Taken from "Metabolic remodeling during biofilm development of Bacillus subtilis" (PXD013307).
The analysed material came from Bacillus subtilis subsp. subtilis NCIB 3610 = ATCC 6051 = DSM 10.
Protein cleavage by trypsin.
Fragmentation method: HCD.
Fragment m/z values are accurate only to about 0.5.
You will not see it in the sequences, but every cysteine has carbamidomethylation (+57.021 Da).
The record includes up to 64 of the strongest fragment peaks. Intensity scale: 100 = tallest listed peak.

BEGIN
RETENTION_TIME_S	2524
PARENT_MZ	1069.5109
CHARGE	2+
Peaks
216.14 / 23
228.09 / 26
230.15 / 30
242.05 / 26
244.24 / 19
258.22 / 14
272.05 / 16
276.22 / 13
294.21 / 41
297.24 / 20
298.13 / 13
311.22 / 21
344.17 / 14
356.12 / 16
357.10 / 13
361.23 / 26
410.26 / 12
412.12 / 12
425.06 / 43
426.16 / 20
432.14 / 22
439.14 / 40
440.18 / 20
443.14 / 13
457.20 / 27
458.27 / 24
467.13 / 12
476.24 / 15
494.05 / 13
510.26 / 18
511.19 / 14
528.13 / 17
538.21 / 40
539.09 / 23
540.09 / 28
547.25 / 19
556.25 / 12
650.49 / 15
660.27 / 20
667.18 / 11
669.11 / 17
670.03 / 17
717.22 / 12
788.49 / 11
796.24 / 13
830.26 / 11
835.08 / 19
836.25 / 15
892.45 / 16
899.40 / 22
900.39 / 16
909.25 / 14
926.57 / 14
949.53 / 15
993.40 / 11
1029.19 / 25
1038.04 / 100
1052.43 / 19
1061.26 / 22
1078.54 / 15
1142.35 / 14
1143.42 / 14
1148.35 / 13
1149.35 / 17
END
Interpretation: AGINTVQELANKTEEDMM(+15.99)K
Confidence: fairly confident
Close rivals: AGINTVQELANKTEEDM(+15.99)MK [doubtful]
The fragments leave the site open.
Modifications: oxidation on M18
Intensity explained: 29%
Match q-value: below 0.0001
Assigned peaks for the first candidate: 294.21 [y2] | 425.06 [y3] | 540.09 [y4] | 669.11 [y5] | 899.40 [y7] | 242.05 [b3] | 356.12 [b4] | 457.20 [b5] | 556.25 [b6] | 926.57 [b9] | 439.14 [b5-H2O] | 538.21 [b6-H2O] | 667.18 [b7-NH3] | 796.24 [b8-NH3] | 900.39 [y7 13C]